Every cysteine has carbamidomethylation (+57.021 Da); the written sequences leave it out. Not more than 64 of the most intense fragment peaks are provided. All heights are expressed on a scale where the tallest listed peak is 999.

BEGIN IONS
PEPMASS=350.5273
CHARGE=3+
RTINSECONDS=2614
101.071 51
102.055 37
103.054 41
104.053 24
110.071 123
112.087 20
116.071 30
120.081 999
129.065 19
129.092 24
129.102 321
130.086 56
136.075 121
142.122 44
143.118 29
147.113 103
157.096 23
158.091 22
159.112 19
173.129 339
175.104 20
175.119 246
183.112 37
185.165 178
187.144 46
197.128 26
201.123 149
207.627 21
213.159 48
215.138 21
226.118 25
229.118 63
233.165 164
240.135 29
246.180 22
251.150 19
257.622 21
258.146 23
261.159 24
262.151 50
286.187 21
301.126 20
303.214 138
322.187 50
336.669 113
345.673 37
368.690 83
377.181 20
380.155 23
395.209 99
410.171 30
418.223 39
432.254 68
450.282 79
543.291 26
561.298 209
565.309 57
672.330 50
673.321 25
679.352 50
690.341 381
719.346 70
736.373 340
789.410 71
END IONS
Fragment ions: E immonium = 102.06; R-NH3 immonium = 112.09; F immonium = 120.08; y1-NH3 = 158.09; y1 = 175.12; LV-CO internal = 185.17; VE-CO internal = 201.12; y3-H2O++ = 207.63; LV internal = 213.16; VE internal = 229.12; a2 = 233.17; EK-H2O internal = 240.14; EK internal = 258.15; b2 = 261.16; y2-NH3 = 286.19; y2 = 303.21; y5-H2O++ = 336.67; y5++ = 345.67; y6++ = 395.21; y3 = 432.25; y4-H2O = 543.29; y4 = 561.30; y5-H2O = 672.33; y5-NH3 = 673.32; y5 = 690.34; y6 = 789.41
Possible identities: {"FLVEEEKR": "near certain"}
Theoretical neutral mass: 1048.5553 Da
Precursor mass error: +4.5 ppm
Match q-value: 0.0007
Source protein: Serine-threonine/tyrosine-protein kinase catalytic domain-containing protein (DPMN_084089, A0A9D3Y9Y6)

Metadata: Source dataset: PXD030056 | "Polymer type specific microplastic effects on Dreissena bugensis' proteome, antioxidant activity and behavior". The analysed material came from Dreissena rostriformis bugensis. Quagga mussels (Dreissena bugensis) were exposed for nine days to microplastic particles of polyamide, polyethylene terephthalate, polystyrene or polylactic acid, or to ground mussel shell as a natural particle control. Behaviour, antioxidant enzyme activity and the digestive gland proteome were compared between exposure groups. Recorded for this sample: material: digestive gland. Peptides were generated by digestion with trypsin. Acquired on Q Exactive HF-X.